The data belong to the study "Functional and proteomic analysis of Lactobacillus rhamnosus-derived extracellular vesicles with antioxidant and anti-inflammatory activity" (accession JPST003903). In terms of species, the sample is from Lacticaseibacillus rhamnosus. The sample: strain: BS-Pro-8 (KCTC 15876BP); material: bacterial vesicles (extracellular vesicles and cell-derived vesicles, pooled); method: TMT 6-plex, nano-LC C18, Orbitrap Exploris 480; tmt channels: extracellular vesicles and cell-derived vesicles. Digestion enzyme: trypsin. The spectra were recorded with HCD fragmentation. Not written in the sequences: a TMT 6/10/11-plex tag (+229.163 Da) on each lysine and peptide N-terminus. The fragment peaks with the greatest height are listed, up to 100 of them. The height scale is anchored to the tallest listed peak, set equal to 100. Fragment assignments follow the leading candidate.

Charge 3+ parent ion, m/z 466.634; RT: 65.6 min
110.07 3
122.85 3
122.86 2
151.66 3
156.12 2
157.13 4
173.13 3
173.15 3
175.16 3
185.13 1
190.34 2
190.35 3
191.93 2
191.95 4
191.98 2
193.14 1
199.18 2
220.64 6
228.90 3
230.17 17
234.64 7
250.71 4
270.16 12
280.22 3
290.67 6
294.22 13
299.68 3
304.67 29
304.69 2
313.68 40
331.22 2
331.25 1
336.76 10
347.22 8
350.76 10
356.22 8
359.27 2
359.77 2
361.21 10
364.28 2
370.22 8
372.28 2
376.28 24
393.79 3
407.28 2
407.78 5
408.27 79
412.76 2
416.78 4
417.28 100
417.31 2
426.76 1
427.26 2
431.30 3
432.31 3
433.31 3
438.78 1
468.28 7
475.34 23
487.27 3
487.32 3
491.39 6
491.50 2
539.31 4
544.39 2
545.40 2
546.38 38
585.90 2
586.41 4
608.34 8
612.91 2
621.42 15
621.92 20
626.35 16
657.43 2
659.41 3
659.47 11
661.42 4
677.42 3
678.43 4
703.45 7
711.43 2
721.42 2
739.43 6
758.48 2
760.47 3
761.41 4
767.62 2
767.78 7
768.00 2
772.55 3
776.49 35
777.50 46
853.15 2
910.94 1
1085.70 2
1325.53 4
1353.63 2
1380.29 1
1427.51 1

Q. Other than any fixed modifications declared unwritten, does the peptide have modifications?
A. No reportable modification.

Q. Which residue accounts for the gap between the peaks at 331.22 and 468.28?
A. Taking the difference yields 137.06, in agreement with histidine (H), residue mass 137.06.

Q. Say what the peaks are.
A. y1 +K = 376.28, y2 +V = 475.34, y3 +A = 546.38, y4 +L = 659.47, y5 +I = 772.55, b1 +T = 331.22, b2 +H = 468.28, b2^2+ = 234.64, b3 +A = 539.31, b3^2+ = 270.16, b4 +S = 626.35, b4^2+ = 313.68, b5 +I = 739.43, b5^2+ = 370.22, b6^2+ +L = 426.76, b4-H2O = 608.34, b4-H2O^2+ = 304.67, b5-H2O = 721.42, b5-H2O^2+ = 361.21, a5 = 711.43, immonium H = 110.07, cleaved tag = 230.17

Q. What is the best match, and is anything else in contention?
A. THASILAVK (confident, 99%)

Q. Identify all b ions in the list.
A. b1, b2, b3, b4, b5 and b6.

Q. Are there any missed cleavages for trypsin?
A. Zero missed sites.

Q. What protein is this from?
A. UTP--glucose-1-phosphate uridylyltransferase (gtaB, A0A6N2Y298), residues 154 to 162; it is shared, with other genes numbering 1.